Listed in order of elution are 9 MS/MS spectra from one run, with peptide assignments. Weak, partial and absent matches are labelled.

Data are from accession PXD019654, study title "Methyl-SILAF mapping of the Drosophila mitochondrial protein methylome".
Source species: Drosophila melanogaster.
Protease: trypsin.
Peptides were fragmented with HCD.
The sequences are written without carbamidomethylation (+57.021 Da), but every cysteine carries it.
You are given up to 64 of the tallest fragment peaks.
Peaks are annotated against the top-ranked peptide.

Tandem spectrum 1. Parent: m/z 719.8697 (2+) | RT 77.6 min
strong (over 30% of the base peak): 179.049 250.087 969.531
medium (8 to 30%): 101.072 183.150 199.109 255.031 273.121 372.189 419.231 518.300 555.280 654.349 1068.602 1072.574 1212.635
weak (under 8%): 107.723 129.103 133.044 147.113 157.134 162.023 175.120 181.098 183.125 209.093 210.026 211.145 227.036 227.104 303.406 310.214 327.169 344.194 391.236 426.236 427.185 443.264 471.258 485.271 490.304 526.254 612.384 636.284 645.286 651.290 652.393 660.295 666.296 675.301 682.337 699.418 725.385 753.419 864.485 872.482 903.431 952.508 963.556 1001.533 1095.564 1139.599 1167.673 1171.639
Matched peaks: 133.04 = imm C(cam) | 179.05 = y1 | 199.11 = a2 | 209.09 = b2-H2O | 227.10 = b2 | 250.09 = y2 | 310.21 = internal PIV | 419.23 = b4-H2O | 427.19 = internal PEEA | 518.30 = b5-H2O | 526.25 = internal PEEAV | 903.43 = y8 | 1001.53 = b9-H2O | 1072.57 = b10-H2O | 1171.64 = b11-H2O | 1212.64 = y11
Sequence: EPPIVKPEEAVAC
Estimated probability: 85%
Other contenders: none in contention
Modifications: only the fixed ones
Formula: C63H103N15O21S
Organism: Drosophila melanogaster
Specificity: one end was not made by the enzyme

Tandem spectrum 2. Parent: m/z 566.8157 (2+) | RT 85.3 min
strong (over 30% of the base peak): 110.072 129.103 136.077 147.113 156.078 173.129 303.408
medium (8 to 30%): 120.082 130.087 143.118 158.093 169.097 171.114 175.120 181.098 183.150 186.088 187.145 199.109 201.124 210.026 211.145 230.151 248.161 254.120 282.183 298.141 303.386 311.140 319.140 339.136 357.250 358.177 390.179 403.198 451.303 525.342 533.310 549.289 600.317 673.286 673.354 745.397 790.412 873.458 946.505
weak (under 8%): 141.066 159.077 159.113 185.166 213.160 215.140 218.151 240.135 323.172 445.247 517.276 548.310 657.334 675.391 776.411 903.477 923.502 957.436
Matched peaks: 110.07 = imm H | 120.08 = imm F | 136.08 = imm Y | 156.08 = y1 | 230.15 = b2 | 282.18 = internal PIA | 319.14 = y2 | 390.18 = y3 | 445.25 = internal PIAY | 533.31 = b5 | 600.32 = y5 | 903.48 = y8
Sequence: KTFGVPIAYH
Estimated probability: 80%
Other contenders: none in contention

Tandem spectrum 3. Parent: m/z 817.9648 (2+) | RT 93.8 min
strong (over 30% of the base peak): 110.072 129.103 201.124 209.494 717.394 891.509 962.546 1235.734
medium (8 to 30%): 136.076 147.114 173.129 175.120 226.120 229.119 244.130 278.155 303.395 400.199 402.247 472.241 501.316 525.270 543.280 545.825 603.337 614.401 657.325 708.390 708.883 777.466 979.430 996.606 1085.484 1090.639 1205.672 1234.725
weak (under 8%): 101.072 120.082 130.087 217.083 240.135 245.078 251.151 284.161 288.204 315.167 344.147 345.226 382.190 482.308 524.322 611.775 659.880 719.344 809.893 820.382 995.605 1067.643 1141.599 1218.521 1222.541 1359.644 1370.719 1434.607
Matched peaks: 120.08 = imm F | 175.12 = y1 | 226.12 = b2-H2O | 244.13 = b2 | 345.23 = y3 | 525.27 = b5-NH3 | 603.34 = y11++ | 777.47 = y7 | 891.51 = y8 | 1205.67 = y11
Sequence: KDIANVTNTIFALGR selected as M+2
Estimated probability: 90%
Other contenders: none in contention
Modifications: none
Formula: C72H121N21O22
Organism: Drosophila melanogaster

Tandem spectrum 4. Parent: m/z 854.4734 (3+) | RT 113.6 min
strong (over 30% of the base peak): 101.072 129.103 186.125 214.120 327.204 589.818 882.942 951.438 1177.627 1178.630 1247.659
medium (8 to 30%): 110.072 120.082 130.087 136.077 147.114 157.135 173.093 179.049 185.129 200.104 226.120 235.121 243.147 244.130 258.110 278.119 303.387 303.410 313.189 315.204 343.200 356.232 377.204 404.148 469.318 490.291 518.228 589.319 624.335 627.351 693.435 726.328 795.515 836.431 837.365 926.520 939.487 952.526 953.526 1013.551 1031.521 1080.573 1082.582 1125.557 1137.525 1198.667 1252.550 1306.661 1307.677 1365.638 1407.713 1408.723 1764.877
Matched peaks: 101.07 = imm Q | 110.07 = imm H | 129.10 = y1-H2O | 130.09 = y1-NH3 | 136.08 = imm Y | 147.11 = y1 | 186.13 = a2 | 214.12 = b2 | 327.20 = b3 | 356.23 = internal LNK | 377.20 = y3 | 469.32 = internal LLNK | 490.29 = y4 | 518.23 = internal PYQE | 624.34 = y10++ | 627.35 = y5 | 795.52 = b7 | 882.94 = y14++ | 926.52 = y7 | 939.49 = y15++ | 1013.55 = y8 | 1247.66 = y10 | 1764.88 = y14
Sequence: NVLLNKLPYQEPHSWIHLTEK selected as M+2
Estimated probability: 99%
Other contenders: none in contention
Modifications: none
Formula: C119H183N31O32
Organism: Drosophila melanogaster

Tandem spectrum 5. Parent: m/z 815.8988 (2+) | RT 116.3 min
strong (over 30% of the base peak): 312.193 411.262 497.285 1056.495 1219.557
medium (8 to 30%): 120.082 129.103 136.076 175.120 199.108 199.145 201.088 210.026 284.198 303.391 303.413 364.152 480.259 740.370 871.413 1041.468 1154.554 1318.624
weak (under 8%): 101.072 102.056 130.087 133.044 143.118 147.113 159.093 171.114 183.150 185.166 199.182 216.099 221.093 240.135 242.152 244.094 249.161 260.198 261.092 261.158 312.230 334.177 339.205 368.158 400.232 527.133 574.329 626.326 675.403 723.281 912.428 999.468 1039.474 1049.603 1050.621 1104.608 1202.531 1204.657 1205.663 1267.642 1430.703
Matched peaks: 102.06 = imm E | 129.10 = y1-H2O | 130.09 = y1-NH3 | 133.04 = imm C(cam) | 136.08 = imm Y | 147.11 = y1 | 201.09 = b2 | 261.16 = y2 | 364.15 = b3 | 912.43 = y8 | 1041.47 = y9 | 1154.55 = y10 | 1267.64 = y11 | 1430.70 = y12
Sequence: AEYILEEVGIACNK, carrying a sodium ion in place of a proton (+21.982 Da) at an undetermined site
Estimated probability: 40%
Other contenders: none in contention

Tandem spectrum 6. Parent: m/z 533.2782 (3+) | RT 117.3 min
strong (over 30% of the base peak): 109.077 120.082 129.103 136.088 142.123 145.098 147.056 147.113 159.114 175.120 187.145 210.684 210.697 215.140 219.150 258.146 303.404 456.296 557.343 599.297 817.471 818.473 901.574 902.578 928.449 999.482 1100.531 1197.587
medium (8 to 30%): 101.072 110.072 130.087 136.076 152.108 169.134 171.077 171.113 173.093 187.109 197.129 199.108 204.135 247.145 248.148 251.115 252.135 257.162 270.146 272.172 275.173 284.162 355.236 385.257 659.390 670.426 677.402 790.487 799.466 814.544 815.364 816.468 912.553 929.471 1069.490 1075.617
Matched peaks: 129.10 = y1-H2O | 130.09 = y1-NH3 | 147.11 = y1 | 187.11 = y2-NH3 | 187.15 = a2 | 197.13 = b2-H2O | 204.14 = y2 | 215.14 = b2 | 252.14 = internal PTA-H2O | 270.15 = internal PTA | 284.16 = b3-H2O | 599.30 = y11++ | 815.36 = y7 | 928.45 = y8 | 999.48 = y9 | 1100.53 = y10 | 1197.59 = y11
Sequence: LTSVPTALDMELTGK with a sodium ion in place of a proton (+21.982 Da) (unlocalised)
Estimated probability: 90%
Other contenders: none in contention
Organism: Drosophila melanogaster

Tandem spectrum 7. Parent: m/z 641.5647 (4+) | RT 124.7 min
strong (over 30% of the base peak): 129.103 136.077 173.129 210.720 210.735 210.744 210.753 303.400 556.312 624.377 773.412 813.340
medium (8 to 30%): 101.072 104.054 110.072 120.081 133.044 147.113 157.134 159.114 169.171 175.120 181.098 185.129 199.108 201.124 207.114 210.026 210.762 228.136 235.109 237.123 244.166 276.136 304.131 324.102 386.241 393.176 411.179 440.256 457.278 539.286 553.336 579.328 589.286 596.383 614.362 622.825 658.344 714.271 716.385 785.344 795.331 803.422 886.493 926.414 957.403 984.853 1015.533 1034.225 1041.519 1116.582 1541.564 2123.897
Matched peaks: 101.07 = imm Q | 104.05 = imm M | 110.07 = imm H | 120.08 = imm F | 136.08 = imm Y | 175.12 = y1 | 393.18 = internal GTYA | 411.18 = b3 | 579.33 = y5 | 622.83 = y11++ | 658.34 = y12++ | 714.27 = b6 | 716.39 = y6 | 773.41 = y7 | 785.34 = a7 | 795.33 = b7-H2O | 813.34 = b7 | 886.49 = y8 | 926.41 = b8 | 1015.53 = y9 | 1116.58 = y10
Sequence: SWHMDGVLGTYAQTELGHGTFVR selected as M+1
Estimated probability: 99%
Other contenders: none in contention
Modifications: none
Formula: C114H168N32O34S
Organism: Drosophila melanogaster

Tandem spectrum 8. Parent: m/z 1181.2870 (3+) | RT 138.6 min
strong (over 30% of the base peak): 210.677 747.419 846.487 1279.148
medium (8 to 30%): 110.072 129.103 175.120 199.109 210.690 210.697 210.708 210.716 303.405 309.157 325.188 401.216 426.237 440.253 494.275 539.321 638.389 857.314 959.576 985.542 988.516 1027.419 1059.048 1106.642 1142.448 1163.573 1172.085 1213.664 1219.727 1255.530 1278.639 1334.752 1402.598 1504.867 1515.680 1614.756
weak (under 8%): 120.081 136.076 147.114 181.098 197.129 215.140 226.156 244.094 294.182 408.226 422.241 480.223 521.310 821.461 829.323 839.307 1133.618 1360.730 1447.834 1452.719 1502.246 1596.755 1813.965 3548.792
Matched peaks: 120.08 = imm F | 136.08 = imm Y | 175.12 = y1 | 197.13 = b2 | 325.19 = b4 | 401.22 = y3 | 408.23 = b5-H2O | 426.24 = b5 | 440.25 = internal PAGTI | 521.31 = b6-H2O | 539.32 = b6 | 638.39 = b7 | 985.54 = b10 | 988.52 = y8 | 1213.66 = y10 | 1360.73 = y11 | 1452.72 = y24++ | 1502.25 = y25++
Sequence: VPAGTIVSM[+15.9949]IPIN[+0.9840]SLYSEEYFPKPTEFLPER
Estimated probability: 65%
Other contenders: VPAGTIVSM[+15.9949]IPINSLYSEEYFPKPTEFLPER selected as M+1, 20%
Organism: Drosophila melanogaster

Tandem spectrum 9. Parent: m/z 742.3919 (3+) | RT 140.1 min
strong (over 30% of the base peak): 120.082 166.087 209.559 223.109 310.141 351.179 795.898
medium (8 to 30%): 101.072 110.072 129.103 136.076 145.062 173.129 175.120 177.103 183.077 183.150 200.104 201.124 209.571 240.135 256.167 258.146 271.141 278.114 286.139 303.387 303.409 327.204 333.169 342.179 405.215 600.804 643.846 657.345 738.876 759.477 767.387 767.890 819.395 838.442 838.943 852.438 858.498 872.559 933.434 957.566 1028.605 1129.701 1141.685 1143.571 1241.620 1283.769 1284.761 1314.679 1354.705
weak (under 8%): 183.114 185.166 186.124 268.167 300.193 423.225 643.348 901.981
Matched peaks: 110.07 = imm H | 120.08 = imm F | 136.08 = imm Y | 145.06 = internal SG | 166.09 = y1 | 173.13 = internal LS-CO | 183.11 = internal LS-H2O | 186.12 = a2 | 201.12 = internal LS | 223.11 = y2 | 240.14 = internal LSG-H2O | 258.15 = internal LSG | 268.17 = internal PLG | 278.11 = internal YGG | 300.19 = internal VLS | 310.14 = y3 | 327.20 = internal GGLV | 333.17 = b3-H2O | 351.18 = b3 | 405.22 = y4-H2O | 423.23 = y4 | 600.80 = b11++ | 657.35 = b12++ | 738.88 = b13++ | 767.39 = b14++ | 767.89 = b14++ M+1 | 795.90 = b15++ | 819.40 = b7 | 852.44 = b16++ | 901.98 = b17++ | 933.43 = b8 | 1143.57 = b10
Sequence: NVHPSFHNPLGLYGGLVLSGF
Estimated probability: 99%
Other contenders: none in contention
Modifications: none
Formula: C105H153N27O27
Organism: Drosophila melanogaster
Specificity: one end was not made by the enzyme